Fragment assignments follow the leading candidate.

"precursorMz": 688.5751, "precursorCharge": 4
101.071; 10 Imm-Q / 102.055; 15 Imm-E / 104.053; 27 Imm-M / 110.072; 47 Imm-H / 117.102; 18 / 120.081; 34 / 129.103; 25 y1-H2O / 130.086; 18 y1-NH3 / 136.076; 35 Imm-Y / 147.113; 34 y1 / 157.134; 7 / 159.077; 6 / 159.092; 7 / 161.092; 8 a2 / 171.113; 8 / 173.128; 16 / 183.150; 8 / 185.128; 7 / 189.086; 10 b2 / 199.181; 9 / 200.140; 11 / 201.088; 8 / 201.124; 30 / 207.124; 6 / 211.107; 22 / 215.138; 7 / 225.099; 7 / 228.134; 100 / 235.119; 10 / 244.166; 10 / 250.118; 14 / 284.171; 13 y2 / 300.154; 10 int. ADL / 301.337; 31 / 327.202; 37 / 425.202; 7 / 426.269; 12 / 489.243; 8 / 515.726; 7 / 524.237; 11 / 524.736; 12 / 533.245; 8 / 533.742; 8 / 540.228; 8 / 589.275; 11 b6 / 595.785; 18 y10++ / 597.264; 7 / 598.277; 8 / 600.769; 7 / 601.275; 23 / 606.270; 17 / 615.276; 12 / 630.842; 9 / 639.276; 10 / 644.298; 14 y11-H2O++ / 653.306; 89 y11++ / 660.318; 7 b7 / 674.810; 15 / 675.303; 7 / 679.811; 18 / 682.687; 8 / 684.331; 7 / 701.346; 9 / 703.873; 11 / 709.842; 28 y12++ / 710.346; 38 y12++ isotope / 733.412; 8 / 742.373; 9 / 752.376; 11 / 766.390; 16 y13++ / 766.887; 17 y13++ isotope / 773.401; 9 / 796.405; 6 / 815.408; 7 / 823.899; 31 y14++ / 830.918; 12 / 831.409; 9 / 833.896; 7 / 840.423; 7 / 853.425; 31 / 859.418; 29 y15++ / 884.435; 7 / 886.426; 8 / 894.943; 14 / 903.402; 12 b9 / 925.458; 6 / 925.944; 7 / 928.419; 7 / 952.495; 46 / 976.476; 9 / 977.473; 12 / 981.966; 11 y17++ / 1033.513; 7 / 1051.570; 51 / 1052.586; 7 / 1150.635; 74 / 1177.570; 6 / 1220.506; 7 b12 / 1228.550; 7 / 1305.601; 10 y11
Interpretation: TSSLAEAENMADLIDGYCRLQGEHK, probability 0.99
PTMs: none | Formula: C114H183N33O42S2 | Calculated monoisotopic mass: 2750.2640 Da | Backbone bonds with an ion: 13 of 24 | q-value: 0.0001 | From protein: Protein-tyrosine kinase 2-beta (Ptk2b, Q9QVP9) | Species: Mus musculus | Precursor neutral mass: 2750.271 Da
Probably mixed in: VQVVVTVLDYDK, charge 2, m/z 689.39; its peaks: b2 228.13, b3 327.20, y3 425.20, b4 426.27, y4 540.23, y6 752.38, y7 853.43, y8 952.50, y9 1051.57, y10 1150.64

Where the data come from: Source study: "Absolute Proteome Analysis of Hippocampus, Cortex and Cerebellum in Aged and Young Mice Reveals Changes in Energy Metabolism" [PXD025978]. organism=Mus musculus. Protease used: trypsin. Fragmentation was carried out by HCD, with Q Exactive HF as the instrument.